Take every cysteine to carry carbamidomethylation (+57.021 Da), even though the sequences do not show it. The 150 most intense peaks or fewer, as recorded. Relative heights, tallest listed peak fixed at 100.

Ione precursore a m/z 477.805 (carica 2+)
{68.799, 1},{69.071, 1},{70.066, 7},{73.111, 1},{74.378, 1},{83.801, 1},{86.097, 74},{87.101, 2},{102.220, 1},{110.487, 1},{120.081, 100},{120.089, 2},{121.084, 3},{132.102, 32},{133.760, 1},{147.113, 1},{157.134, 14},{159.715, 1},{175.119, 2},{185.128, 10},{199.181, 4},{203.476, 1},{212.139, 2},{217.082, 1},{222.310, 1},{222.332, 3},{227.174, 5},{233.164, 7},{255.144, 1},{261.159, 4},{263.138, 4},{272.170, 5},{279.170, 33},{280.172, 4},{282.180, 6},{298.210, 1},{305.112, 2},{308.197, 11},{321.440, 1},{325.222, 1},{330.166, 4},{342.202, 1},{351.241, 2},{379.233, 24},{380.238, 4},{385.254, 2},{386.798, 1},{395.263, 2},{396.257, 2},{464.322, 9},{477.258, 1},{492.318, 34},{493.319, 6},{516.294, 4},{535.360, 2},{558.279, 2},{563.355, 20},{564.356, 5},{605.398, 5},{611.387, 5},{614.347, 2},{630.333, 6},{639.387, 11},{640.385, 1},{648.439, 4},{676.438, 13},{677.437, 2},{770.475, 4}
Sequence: LAPPLAIFL, 0.50; alternatively LAPPIAIFL, 0.50
The sequence fits with Ile and with Leu.
Neutral mass: 953.595 Da
Marked peaks (first sequence): 70.066 imm P | 86.097 imm L/I | 87.101 imm L/I isotope | 120.081 imm F | 121.084 imm F isotope | 132.102 y1 | 157.134 a2 | 185.128 b2 | 261.159 y2-H2O | 279.170 y2 | 280.172 y2 isotope | 282.180 b3 | 298.210 LAI internal | 308.197 PPL internal | 351.241 a4 | 379.233 b4 | 380.238 b4 isotope | 395.263 PLAI internal | 464.322 a5 | 492.318 b5 | 493.319 b5 isotope | 535.360 a6 | 563.355 b6 | 564.356 b6 isotope | 639.387 PPLAIF internal | 640.385 PPLAIF internal isotope | 648.439 a7 | 676.438 b7 | 677.437 b7 isotope | 770.475 y7

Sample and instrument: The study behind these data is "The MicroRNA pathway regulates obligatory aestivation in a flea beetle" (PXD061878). The origin of the sample is Psylliodes chrysocephalus. Conditions of this sample: material: whole body, adult females (pool of 4). The protease used was trypsin. Peptides were fragmented with HCD and the spectra were recorded on Q Exactive.